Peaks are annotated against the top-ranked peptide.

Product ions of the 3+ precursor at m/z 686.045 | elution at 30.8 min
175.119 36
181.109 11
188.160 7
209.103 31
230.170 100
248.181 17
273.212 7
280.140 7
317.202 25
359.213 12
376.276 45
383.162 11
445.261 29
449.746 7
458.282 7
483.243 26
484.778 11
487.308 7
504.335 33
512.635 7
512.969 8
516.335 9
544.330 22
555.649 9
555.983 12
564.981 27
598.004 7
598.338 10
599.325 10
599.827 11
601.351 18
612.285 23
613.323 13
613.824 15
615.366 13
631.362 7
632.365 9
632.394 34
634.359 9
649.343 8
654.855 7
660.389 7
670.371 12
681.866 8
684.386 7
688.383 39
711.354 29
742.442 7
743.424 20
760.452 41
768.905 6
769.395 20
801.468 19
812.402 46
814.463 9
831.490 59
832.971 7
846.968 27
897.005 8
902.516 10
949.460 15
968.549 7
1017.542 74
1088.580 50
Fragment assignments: 376.276 = y1 +K(tmt) | 504.335 = y2 +Q | 632.394 = y3 +Q | 760.452 = y4 +Q | 831.490 = y5 +A | 968.549 = y6 +H | 484.778 = y6^2+ | 317.202 = b1 +(tmt)-S | 445.261 = b2 +Q | 544.330 = b3 +V | 601.351 = b4 +G | 688.383 = b5 +S | 801.468 = b6 +L | 902.516 = b7 +T | 1017.542 = b8 +D | 1088.580 = b9 +A | 613.323 = b10^2+ +H | 487.308 = y2-17 | 615.366 = y3-17 | 742.442 = y4-18 | 743.424 = y4-17 | 814.463 = y5-17 | 670.371 = b5-18 | 516.335 = a3 | 660.389 = a5 | 181.109 = internal AH-28 | 209.103 = internal AH | 280.140 = internal AHA | 230.170 = tag ion | 613.824 = b10^2+ iso1
Best match: (tmt)-SQVGSLTDAHAQQQK(tmt)
Match confidence: near certain
Chemical formula: C81[13C]8H148N24[15N]2O29; Matched intensity: 62%; Backbone bonds with an ion: 14 of 14; Species: Drosophila melanogaster; Stretches of unproven order: none

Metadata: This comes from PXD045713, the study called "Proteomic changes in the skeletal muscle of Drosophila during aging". The sample analysed here came from Drosophila melanogaster. The sample: run type: fraction series; strain: w1118; material: thorax (skeletal muscle), male; mixed conditions: age 1 week and 8 weeks; fraction: 14. Peptides were generated by digestion with trypsin. Measured on Orbitrap Fusion (HCD).